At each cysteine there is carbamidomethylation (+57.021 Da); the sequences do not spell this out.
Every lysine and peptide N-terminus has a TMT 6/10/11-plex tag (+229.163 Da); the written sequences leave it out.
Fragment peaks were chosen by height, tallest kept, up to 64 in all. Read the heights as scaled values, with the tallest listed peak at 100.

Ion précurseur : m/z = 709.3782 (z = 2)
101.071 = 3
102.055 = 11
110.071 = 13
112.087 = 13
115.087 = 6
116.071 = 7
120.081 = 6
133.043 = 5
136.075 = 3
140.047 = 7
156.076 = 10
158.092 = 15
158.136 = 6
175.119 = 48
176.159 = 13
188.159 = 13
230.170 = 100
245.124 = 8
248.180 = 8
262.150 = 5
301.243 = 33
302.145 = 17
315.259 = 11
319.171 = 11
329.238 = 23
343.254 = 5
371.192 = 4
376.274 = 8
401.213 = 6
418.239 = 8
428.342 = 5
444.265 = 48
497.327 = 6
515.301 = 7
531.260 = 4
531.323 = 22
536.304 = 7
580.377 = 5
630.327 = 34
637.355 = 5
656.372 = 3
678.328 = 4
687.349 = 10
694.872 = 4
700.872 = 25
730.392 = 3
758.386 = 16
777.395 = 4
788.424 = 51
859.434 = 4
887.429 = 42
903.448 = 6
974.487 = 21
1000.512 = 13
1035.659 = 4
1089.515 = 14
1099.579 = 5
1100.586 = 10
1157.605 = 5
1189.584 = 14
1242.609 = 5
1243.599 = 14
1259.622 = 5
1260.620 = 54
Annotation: 102.055 imm(E) | 112.087 imm(R-NH3) | 158.092 y1-NH3 | 175.119 y1 | 230.170 cleaved tag | 245.124 y2-NH3 | 262.150 y2 | 301.243 a1 | 302.145 y3-NH3 | 319.171 y3 | 329.238 b1 | 371.192 internal GAEL | 401.213 y4-NH3 | 418.239 y4 | 444.265 b2 | 515.301 b3 | 531.323 y5 | 630.327 b4 | 687.349 b5 | 730.392 a6 | 758.386 b6 | 788.424 y8 | 859.434 a7 | 887.429 b7 | 903.448 y9 | 974.487 y10 | 1000.512 b8 | 1089.515 y11 | 1099.579 b9
Candidate sequences:
* VDADGAELVGSR, probability 99%
Molecular formula: C56[13C]4H101N16[15N]O22
Calculated monoisotopic mass: 1416.7412 Da
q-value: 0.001
Precursor neutral mass: 1416.742 Da

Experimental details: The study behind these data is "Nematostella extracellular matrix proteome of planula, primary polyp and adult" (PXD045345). Organism: Nematostella vectensis. The sample: material: decellularized mesoglea (extracellular matrix). The proteins were cleaved with trypsin. Spectra from Q Exactive.